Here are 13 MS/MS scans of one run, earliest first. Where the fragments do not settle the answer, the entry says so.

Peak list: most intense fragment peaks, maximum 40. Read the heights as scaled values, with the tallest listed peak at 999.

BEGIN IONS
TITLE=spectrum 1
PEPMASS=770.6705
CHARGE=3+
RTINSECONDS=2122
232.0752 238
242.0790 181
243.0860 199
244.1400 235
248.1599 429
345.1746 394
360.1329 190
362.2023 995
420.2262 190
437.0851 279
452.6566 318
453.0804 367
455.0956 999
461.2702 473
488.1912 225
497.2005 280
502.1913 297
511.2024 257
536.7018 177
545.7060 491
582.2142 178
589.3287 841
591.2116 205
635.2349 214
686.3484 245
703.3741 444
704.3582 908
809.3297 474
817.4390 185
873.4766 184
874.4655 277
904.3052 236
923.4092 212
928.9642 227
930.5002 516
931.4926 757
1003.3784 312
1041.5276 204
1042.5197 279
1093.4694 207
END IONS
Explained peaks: 420.2262 (y3); 809.3297 (y6); 1093.4694 (y9)
Peptide: KIEEQHEC(+57.02)YGNIC(+57.02)NDC(+57.02)IK
Posterior probability: 0.60
Other possibilities: another sequence or form (prob. 0.40)

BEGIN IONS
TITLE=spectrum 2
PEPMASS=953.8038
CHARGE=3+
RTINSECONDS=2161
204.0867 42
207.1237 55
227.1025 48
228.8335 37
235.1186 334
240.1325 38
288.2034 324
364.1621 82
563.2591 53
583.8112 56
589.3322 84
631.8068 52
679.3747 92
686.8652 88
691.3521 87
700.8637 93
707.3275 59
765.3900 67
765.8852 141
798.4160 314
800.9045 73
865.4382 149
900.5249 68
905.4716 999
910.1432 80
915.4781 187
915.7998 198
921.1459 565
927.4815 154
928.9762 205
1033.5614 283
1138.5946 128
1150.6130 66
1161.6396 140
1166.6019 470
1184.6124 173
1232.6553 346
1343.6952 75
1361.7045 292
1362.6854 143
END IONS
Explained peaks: 288.2034 (y2); 679.3747 (y5); 905.4716 (y7); 1033.5614 (y8); 1161.6396 (y9); 1232.6553 (y10); 1361.7045 (y11); 798.4160 (y13++); 1343.6952 (y11-H2O); 1166.6019 (b10-H3PO4); 583.8112 (b10-H3PO4++); 700.8637 (b12-H3PO4++); 765.3900 (b13-H3PO4++); 800.9045 (b14-H3PO4++); 928.9762 (b16-H3PO4++); 921.1459 (prec-H3PO4+++); 207.1237 (internal HP-CO); 227.1025 (internal PE); 235.1186 (internal HP); 364.1621 (internal EHP); 563.2591 (internal PHEAQ); 691.3521 (internal PHEAQK)
Peptide: KLNVYRGS(+79.97)EHPHEAQKPEVYELR
Posterior probability: 0.90
Share of listed intensity explained: 73%; Order not fixed by the main ion series: K1-H10, P11-H12, P17-E18, V19-E21, L22-R23

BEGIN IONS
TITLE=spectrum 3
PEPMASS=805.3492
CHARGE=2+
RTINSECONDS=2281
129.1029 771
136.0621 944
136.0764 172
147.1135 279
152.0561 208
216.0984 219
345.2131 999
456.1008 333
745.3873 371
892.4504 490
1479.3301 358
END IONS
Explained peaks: 147.1135 (y1); 345.2131 (y3); 745.3873 (y7); 892.4504 (y8); 129.1029 (y1-H2O); 216.0984 (internal SQ); 136.0764 (Imm-Y)
Peptide: ASQT(+79.97)SYFNANTPTK
Posterior probability: 0.50
Other possibilities: ASQTS(+79.97)YFNANTPTK (prob. 0.25); AS(+79.97)QTSYFNANTPTK (prob. 0.10)
These differ only in where the modification sits.

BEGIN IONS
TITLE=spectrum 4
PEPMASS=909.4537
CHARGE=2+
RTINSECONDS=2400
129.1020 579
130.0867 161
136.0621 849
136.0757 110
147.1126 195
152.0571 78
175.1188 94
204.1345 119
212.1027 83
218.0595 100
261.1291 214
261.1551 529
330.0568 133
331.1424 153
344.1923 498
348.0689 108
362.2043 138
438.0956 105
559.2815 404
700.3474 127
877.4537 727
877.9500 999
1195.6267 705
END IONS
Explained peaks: 147.1126 (y1); 204.1345 (y2); 261.1551 (y3); 218.0595 (b2); 331.1424 (b3); 700.3474 (b6); 1195.6267 (b11); 129.1020 (y1-H2O); 130.0867 (y1-NH3); 344.1923 (y4-CH4SO); 559.2815 (y7-CH4SO); 877.4537 (prec-CH4SO++); 877.9500 (prec-CH4SO++ isotope)
Peptide: C(+57.02)GINVRPVIADSGAM(+15.99)GGK
Posterior probability: 0.90
Share of listed intensity explained: 73%; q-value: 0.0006; Order not fixed by the main ion series: C1-G2, N4-R6, P7-D11, S12-M15

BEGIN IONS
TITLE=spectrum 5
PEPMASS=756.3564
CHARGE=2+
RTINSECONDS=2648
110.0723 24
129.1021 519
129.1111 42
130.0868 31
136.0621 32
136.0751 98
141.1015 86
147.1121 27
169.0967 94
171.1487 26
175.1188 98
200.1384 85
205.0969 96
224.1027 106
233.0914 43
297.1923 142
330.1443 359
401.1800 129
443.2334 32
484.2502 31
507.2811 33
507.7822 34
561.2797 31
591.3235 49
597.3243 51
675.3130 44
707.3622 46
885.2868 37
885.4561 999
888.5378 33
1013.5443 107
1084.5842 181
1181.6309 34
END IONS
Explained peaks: 175.1188 (y1); 561.2797 (y4); 675.3130 (y5); 885.4561 (y7); 443.2334 (y7++); 1013.5443 (y8); 507.2811 (y8++); 1084.5842 (y9); 1181.6309 (y10); 591.3235 (y10++); 233.0914 (b2-H3PO4); 330.1443 (b3-H3PO4); 401.1800 (b4-H3PO4); 707.3622 (prec-H3PO4++); 141.1015 (internal PA-CO); 169.0967 (internal PA); 200.1384 (internal AK); 297.1923 (internal PAK); 136.0751 (Imm-Y); 507.7822 (y8++ isotope)
Peptide: S(+79.97)YPAKPINWAER
Posterior probability: 0.99
Share of listed intensity explained: 72%; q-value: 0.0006; Order not fixed by the main ion series: S1-Y2, P6-I7, W9-E11

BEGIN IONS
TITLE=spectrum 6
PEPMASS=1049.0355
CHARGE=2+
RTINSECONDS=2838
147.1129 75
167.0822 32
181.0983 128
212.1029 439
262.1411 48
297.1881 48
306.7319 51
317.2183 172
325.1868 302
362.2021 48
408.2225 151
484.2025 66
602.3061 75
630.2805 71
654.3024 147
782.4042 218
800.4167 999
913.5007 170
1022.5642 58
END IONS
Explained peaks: 147.1129 (y1); 800.4167 (b7); 913.5007 (b8); 782.4042 (b7-H2O)
Peptide: IKGQFPEIQINSYMDSVK
Posterior probability: 0.60
Other possibilities: another sequence or form (prob. 0.40)

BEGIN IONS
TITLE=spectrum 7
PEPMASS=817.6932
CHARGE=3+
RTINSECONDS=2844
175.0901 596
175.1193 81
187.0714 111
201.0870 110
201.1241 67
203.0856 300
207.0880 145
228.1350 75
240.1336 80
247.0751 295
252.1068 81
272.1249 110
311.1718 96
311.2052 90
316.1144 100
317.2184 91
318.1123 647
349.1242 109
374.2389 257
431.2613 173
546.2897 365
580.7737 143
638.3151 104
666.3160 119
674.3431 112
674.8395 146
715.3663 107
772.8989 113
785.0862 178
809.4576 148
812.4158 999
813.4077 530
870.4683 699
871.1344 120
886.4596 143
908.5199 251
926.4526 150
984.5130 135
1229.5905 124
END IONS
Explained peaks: 317.2184 (y3); 431.2613 (y4); 546.2897 (y5); 674.3431 (y6); 870.4683 (y8); 984.5130 (y9); 203.0856 (b2); 318.1123 (b3); 674.8395 (y13-H3PO4++); 175.0901 (a2); 228.1350 (internal AGV); 272.1249 (internal AEA); 311.1718 (internal NPV); 316.1144 (internal DAE)
Peptide: AMDAEAGVM(+15.99)IS(+79.97)ASHNPVQDNGIK
Posterior probability: 0.50
Other possibilities: AMDAEAGVM(+15.99)ISAS(+79.97)HNPVQDNGIK (prob. 0.40)
These differ only in where the modification sits.

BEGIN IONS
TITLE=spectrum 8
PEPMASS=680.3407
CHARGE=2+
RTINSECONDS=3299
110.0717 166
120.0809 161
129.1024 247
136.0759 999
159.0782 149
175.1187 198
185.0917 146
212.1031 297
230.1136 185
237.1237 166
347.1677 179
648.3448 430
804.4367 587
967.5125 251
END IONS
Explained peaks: 175.1187 (y1); 648.3448 (y6); 804.4367 (y8); 967.5125 (y9); 230.1136 (b3); 212.1031 (b3-H2O); 136.0759 (Imm-Y)
Peptide: GATYYGVAMSLAR
Posterior probability: 0.90
Share of listed intensity explained: 71%; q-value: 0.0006; Order not fixed by the main ion series: G1-T3, G6-V7, A8-A12

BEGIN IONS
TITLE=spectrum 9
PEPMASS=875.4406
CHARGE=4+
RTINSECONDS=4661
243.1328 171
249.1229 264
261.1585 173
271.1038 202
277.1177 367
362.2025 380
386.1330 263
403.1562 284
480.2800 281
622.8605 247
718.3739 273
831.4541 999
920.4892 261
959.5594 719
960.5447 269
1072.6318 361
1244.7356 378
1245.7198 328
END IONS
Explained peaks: 362.2025 (y3); 718.3739 (y6); 831.4541 (y7); 959.5594 (y8); 480.2800 (y8++); 1072.6318 (y9); 1244.7356 (y11); 622.8605 (y11++); 403.1562 (b4); 271.1038 (b3-H2O); 386.1330 (b4-NH3); 243.1328 (internal EI); 249.1229 (internal FE-CO); 261.1585 (internal LF); 277.1177 (internal FE)
Peptide: SNSNLFEINC(+57.02)NEEKLESFVTALKLNLENTK
Posterior probability: 0.60
Other possibilities: another sequence or form (prob. 0.40)

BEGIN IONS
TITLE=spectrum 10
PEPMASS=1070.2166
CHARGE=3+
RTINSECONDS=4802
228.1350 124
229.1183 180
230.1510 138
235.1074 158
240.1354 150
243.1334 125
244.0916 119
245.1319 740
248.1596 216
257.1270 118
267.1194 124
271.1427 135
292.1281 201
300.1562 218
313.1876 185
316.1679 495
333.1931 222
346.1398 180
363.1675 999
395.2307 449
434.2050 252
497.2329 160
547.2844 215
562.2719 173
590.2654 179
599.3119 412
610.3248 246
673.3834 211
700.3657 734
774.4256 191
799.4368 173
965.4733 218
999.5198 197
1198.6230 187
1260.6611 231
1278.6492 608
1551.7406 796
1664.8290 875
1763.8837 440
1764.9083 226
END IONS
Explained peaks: 248.1596 (y2); 395.2307 (y3); 599.3119 (y5); 700.3657 (y6); 799.4368 (y7); 999.5198 (y9); 1278.6492 (y12); 1551.7406 (y15); 1664.8290 (y16); 1763.8837 (y17); 245.1319 (b2); 316.1679 (b3); 230.1510 (y2-H2O); 590.2654 (b5-NH3); 228.1350 (internal IGG); 235.1074 (internal YA); 292.1281 (internal QY); 300.1562 (internal EGL); 313.1876 (internal IAQ); 363.1675 (internal AQY); 434.2050 (internal AQYA)
Peptide: MIAQYAIGGQEGLLVLGTDHAAEAVTGFFTK
Posterior probability: 0.90
Share of listed intensity explained: 72%; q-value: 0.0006; Order not fixed by the main ion series: M1-I2, Q4-L14, G17-D19, H20-A22, E23-A24, G27-F28, T30-K31

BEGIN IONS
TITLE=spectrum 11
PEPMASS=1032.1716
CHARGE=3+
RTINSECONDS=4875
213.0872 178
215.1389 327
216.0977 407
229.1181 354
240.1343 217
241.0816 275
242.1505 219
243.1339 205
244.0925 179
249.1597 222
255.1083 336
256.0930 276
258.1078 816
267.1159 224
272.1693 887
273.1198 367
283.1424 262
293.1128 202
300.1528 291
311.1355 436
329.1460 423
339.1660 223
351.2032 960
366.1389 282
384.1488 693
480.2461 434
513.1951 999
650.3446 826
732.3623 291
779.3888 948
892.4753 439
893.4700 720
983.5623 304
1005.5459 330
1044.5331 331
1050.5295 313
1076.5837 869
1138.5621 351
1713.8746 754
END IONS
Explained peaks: 351.2032 (y3); 480.2461 (y4); 650.3446 (y6); 779.3888 (y7); 892.4753 (y8); 1005.5459 (y9); 1076.5837 (y10); 1713.8746 (y16); 256.0930 (b3-H2O); 384.1488 (b4-H2O); 513.1951 (b5-H2O); 215.1389 (internal IE-CO); 216.0977 (internal SQ); 229.1181 (internal VE); 242.1505 (internal IQ); 243.1339 (internal IE); 244.0925 (internal QD); 255.1083 (internal GSQ-H2O); 258.1078 (internal QE); 273.1198 (internal GSQ); 283.1424 (internal YF-CO); 293.1128 (internal EY); 300.1528 (internal EAV); 311.1355 (internal YF); 329.1460 (internal QEA)
Peptide: EGSQEAVEYFIQSGHQDIAIIEGIEGFK
Posterior probability: 0.90
Share of listed intensity explained: 72%; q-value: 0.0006; Order not fixed by the main ion series: E1-Q12, S13-I18, G23-I24, G26-K28

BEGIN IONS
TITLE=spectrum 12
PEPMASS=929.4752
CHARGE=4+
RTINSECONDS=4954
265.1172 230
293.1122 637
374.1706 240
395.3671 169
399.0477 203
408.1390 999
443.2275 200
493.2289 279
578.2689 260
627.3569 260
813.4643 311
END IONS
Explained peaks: 578.2689 (y5); 293.1122 (b2); 408.1390 (b3); 627.3569 (y6-CH4SO); 265.1172 (a2); 374.1706 (internal PEF)
Peptide: YEDIPEFPVSTVEGHAGQLVLGTLEGVSVIAM(+15.99)QGR
Posterior probability: 0.60
Other possibilities: another sequence or form (prob. 0.40)

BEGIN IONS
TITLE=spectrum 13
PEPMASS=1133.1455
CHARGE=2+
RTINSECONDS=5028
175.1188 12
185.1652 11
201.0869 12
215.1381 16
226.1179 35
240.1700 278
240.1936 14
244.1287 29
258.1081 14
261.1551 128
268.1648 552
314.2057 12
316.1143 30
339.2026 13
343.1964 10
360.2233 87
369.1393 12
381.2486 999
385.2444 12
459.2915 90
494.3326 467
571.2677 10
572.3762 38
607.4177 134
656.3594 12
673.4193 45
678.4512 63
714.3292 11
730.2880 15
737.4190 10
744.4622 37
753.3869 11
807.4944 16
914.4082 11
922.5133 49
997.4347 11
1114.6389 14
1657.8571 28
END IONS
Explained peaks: 261.1551 (y2); 360.2233 (y3); 459.2915 (y4); 244.1287 (y2-NH3); 343.1964 (y3-NH3)
Peptide: VTENEKAEKQVLLNIPVVNK
Posterior probability: 0.60
Other possibilities: another sequence or form (prob. 0.40)

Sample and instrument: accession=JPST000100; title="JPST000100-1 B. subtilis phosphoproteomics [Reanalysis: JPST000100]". The sample was taken from Bacillus subtilis. Experimental condition: extract: phosphopeptide enrichment. Digestion enzyme: trypsin. Source instrument: TripleTOF 5600.